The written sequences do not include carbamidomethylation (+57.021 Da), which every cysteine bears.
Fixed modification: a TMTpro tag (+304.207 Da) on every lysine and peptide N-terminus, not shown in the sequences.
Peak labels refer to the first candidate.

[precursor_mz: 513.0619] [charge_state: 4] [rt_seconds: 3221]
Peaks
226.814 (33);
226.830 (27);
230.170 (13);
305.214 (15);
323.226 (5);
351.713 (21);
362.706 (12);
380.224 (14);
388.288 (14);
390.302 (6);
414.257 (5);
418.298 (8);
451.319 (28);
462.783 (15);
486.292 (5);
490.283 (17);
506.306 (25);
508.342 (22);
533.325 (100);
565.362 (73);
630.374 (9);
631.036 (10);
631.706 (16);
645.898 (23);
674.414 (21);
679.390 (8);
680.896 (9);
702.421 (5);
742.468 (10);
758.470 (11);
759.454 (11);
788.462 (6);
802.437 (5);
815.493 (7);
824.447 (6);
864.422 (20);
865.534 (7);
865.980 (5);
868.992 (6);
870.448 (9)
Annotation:
- tag ion, 305.214
- y4++, 351.713
- y5++, 380.224
- a1, 390.302
- b1, 418.298
- y1, 451.319
- y9+++, 506.306
- y2, 508.342
- b2, 533.325
- y3, 565.362
- b3, 630.374
- b6++, 645.898
- b7++, 674.414
- y4, 702.421
- int DPLK, 758.470
- y5, 759.454
- int PLKDG, 815.493
Match: LDPLKDGHGGK, almost certain, 99%
Mods: only the fixed ones
Theoretical neutral mass: 2048.2200 Da
Mass error: -0.7 ppm
Intensity explained: 60%
Backbone bonds with an ion: 8 of 10
Neutral mass: 2048.218 Da
Stretches of unproven order: L4-D6

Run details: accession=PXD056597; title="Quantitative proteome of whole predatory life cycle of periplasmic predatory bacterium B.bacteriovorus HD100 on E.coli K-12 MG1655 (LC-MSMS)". The sample was prepared from Bdellovibrio bacteriovorus HD100. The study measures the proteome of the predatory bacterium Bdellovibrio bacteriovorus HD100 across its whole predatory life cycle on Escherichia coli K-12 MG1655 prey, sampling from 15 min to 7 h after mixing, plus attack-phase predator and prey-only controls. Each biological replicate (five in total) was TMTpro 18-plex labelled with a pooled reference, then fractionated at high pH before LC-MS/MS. Sample details: strain: HD100 and K-12 MG1655; material: cell pellet; genotype: wild type; medium: Ca/HEPES buffer. Protein digestion was performed with trypsin. Spectrometer: Orbitrap Fusion Lumos.